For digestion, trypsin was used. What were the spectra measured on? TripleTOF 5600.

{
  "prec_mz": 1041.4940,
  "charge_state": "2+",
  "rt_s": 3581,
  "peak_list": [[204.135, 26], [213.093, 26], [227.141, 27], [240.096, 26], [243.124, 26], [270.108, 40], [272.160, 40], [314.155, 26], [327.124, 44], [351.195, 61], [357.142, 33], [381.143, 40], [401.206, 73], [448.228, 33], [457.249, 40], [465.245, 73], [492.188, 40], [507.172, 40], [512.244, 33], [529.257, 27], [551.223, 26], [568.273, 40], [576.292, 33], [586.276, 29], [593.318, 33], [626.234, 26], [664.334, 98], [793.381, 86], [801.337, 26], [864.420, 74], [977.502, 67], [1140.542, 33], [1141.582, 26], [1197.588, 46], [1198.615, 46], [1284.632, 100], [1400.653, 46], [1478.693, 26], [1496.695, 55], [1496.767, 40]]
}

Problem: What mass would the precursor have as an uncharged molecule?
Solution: 2080.973 Da; that is (m/z − 1.00728) times 2.

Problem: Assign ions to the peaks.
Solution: 204.135 -> y2 +GK; 465.245 -> y4 +NF; 664.334 -> y6 +AQ; 793.381 -> y7 +E; 864.420 -> y8 +A; 977.502 -> y9 +L; 1197.588 -> y11 +GY; 1284.632 -> y12 +S; 1496.695 -> y14 +PD; 272.160 -> b3 +TGL; 401.206 -> b4 +E; 529.257 -> b5 +Q; 586.276 -> b6 +G; 1478.693 -> y14-H2O; 568.273 -> b6-H2O; 270.108 -> int. GPD; 357.142 -> int. GPDS

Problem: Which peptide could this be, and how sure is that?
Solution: TGLEQGPDSGYLAEAQNFGK (confident, 99%)